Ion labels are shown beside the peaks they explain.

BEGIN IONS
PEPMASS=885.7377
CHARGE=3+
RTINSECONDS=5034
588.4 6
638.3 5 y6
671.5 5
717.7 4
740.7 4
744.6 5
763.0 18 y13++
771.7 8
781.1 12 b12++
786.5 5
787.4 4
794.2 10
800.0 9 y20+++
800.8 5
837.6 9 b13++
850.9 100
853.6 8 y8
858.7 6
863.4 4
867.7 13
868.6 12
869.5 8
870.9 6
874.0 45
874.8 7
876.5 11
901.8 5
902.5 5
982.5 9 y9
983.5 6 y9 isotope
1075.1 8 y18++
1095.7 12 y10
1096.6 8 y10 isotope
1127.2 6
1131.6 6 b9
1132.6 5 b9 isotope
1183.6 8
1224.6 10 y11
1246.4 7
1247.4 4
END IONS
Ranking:
1) EEFTHTC[+57.0215]PEDK[+57.0215]EIENTYASVAK | 20%
2) EEFTHTC[+57.0215]PED[+57.0215]KEIENTYASVAK | 5%
3) EEFTHTC[+57.0215]PEDKE[+57.0215]IENTYASVAK | 5%
The site of the modification is ambiguous.
Measured neutral mass: 2654.191 Da

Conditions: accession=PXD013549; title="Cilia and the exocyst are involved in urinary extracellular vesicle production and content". The specimen is from Canis lupus familiaris. Sample details: strain: MDCK; material: extracellular vesicles from conditioned medium; medium: MEM with 5% exosome-depleted FBS; extract: ultracentrifugation pellet, tryptic digest. Enzymatic digestion was performed using trypsin. For these measurements the instrument was LTQ Orbitrap Elite. Low-resolution MS/MS; allow 0.5 m/z on fragment masses.